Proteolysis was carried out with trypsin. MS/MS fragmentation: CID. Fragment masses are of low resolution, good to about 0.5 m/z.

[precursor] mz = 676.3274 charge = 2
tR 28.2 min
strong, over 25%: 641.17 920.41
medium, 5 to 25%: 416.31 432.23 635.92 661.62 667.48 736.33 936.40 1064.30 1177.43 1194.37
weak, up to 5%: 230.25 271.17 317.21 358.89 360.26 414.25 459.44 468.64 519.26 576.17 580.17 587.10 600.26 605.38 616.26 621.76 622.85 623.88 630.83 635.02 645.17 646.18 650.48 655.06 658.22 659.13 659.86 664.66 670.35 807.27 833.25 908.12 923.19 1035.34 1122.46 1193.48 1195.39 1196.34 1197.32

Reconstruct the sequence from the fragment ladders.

The precursor ion at m/z 676.3274 carries charge 2+, so its neutral mass is 1350.640 Da.

The y series goes from the C-terminus, and its starting value is water plus a proton (19.018):
y? 416.31: +397.29 = a stretch of undetermined residues
y? 833.25: +416.94 = a stretch of undetermined residues
y? 920.41: +87.16 = S
y? 1035.34: +114.93 = D
Interval from the last y ion to the full peptide (MH+): 316.31 = S with the terminal +229.16

The b ions, taken from the N-terminus, build up from a proton (1.007):
b2 432.23: +431.22 = a mass that would fit A + M, or D + S, or T + T, after taking off the terminal +229.16
b? 736.33: +304.10 = a stretch of undetermined residues
b? 807.27: +70.94 = A
b? 936.40: +129.13 = E
b? 1064.30: +127.90 = Q
b? 1177.43: +113.13 = L/I
MH+ minus water minus the last b ion: 156.21 = R

b 736.33 plus y 833.25 differs from the neutral mass plus two protons by 216.93 = a mass that would fit C(+57.02) + G

Putting the steps together: (+229.16)-SDS[gap 216.93]AEQLR. This is not a full sequence. I and L are not distinguished.

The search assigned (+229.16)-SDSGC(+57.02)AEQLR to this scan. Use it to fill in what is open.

Gap 216.93 -> GC(+57.02) (217.052)
The peptide's calculated mass is 1350.640 Da.

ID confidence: firm, 99%
Matched peaks:
416.31: y3
432.23: b2
667.48: precursor-18^2+
736.33: b5
807.27: b6
833.25: y7
920.41: y8
936.40: b7
1035.34: y9
1064.30: b8
1177.43: b9